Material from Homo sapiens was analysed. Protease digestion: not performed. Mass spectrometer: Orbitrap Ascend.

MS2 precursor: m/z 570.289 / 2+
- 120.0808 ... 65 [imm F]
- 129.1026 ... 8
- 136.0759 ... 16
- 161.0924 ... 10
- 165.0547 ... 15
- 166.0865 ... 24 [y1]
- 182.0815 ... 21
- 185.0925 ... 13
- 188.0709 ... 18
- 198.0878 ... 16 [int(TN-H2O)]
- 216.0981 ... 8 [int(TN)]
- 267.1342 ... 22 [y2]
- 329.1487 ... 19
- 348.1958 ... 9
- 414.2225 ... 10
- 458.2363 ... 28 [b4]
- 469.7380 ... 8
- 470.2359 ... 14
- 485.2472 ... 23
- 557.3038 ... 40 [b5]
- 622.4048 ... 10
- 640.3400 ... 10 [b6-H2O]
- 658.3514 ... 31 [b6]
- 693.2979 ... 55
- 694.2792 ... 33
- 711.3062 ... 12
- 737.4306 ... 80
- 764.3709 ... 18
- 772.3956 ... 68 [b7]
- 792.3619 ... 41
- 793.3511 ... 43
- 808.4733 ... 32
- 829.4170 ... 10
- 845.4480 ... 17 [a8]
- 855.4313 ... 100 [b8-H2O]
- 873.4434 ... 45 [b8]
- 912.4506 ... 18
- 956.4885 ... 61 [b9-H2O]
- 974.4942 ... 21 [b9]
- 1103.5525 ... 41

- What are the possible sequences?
  - RSVDVTNTTF	0.99